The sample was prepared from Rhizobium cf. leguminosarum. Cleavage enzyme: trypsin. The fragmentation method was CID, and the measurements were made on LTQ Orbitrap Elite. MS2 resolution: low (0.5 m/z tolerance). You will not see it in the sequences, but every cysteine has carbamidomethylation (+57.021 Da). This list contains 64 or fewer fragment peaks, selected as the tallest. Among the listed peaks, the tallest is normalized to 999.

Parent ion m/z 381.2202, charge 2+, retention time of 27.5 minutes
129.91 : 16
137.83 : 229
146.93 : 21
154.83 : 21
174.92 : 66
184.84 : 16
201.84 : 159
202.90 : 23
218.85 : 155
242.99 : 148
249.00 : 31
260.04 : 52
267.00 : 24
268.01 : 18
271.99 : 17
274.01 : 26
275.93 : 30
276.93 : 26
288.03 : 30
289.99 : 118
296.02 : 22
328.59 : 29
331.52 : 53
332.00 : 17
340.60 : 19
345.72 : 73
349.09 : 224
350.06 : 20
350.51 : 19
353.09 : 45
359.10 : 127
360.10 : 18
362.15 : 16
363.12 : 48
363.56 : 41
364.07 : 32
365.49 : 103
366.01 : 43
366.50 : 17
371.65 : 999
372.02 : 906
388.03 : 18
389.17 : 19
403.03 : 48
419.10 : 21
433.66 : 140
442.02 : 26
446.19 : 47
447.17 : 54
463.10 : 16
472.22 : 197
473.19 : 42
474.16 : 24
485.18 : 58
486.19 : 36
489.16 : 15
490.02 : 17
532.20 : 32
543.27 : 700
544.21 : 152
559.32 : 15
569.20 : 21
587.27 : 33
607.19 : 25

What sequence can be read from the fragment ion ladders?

The 2+ precursor at m/z 381.2202 corresponds to a neutral mass of 760.426 Da.

y series from the C-terminal end, starting value H2O + H+ (19.018):
y1 174.92: +155.90 = R
y2 288.03: +113.11 = L/I
y3 359.10: +71.07 = A
y4 472.22: +113.12 = L/I
y5 543.27: +71.05 = A
Delta mass, final y ion to intact peptide (MH+): 218.16 = perhaps A + F, or A + M(+15.99), or M + S (order unknown)

Beginning at a proton (1.007), read the b ions from the N-terminus:
b2 218.85: +217.84 = perhaps A + F, or A + M(+15.99), or M + S (order unknown)
b3 289.99: +71.14 = A
b4 403.03: +113.04 = L/I
b5 474.16: +71.13 = A
b6 587.27: +113.11 = L/I
Going from the last b ion to the whole peptide (MH+ minus water): 156.15 = R

Result: <gap 217.84>ALALR, incomplete where a mass is shown. Leu and Ile weigh the same, so both are written L.

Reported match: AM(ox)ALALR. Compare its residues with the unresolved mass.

217.84 Da is AM(ox), whose residues add up to 218.073.
The peptide's calculated mass is 760.427 Da.

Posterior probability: 0.98
Annotation: precursor-H2O++ (372.02); y5 (543.27); y4 (472.22); b2 (218.85); y5 isotope (544.21); y3 (359.10); b3 (289.99); y1 (174.92); b4 (403.03); y4 isotope (473.19); b6 (587.27); y2 (288.03); b5 (474.16); b6-H2O (569.20); y3 isotope (360.10)